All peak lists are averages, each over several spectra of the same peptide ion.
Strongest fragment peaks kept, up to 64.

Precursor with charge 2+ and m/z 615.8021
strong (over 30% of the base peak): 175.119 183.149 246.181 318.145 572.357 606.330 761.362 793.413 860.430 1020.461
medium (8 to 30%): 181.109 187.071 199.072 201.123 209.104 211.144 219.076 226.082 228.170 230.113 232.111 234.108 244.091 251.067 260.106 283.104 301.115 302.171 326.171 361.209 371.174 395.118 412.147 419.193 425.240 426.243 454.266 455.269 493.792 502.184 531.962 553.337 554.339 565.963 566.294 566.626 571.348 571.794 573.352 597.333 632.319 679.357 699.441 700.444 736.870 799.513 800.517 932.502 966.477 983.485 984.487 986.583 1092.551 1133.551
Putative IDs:
* PIC(+57.02)VESC(+57.02)PLR: 0.99
Calculated mass: 1229.5897 Da
Order not shown by the fragments: S6-L9
Explained peaks:
175.119	y1
632.319	y5
761.362	y6
860.430	y7
1020.461	y8
1133.551	y9
211.144	b2
371.174	b3
183.149	a2

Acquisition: This sample is of Escherichia coli origin. Fragmentation: HCD.